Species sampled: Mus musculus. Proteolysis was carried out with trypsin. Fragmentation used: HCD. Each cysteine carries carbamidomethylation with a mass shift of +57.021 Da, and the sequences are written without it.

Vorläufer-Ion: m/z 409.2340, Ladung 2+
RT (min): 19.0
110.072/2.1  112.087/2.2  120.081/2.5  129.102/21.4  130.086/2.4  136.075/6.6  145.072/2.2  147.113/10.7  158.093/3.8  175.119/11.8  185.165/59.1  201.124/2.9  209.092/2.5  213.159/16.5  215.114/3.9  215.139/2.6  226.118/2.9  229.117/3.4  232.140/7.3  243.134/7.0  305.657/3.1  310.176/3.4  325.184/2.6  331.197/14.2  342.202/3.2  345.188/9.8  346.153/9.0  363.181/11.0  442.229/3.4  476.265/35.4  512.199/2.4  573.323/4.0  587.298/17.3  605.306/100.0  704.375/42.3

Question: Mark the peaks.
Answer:
175.119	y1 +R
232.140	y2 +G
363.181	y3 +M
476.265	y4 +L
605.306	y5 +E
704.375	y6 +V
213.159	b2 +IV
342.202	b3 +E
158.093	y1-NH3
215.114	y2-NH3
346.153	y3-NH3
587.298	y5-H2O
185.165	a2
201.124	int. VE-CO
215.139	int. EL-CO
229.117	int. VE
243.134	int. EL
112.087	Imm-R-NH3

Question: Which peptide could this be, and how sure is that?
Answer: IVELMGR
Probability correct: 99%
Runners-up: -

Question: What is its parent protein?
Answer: Glycerol-3-phosphate dehydrogenase, mitochondrial (Gpd2, Q64521), residues 573 to 579.

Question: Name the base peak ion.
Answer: Peak m/z 605.306 -> y5: the last 5 residues (ELMGR), charge 1+.

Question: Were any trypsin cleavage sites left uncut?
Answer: Zero missed sites.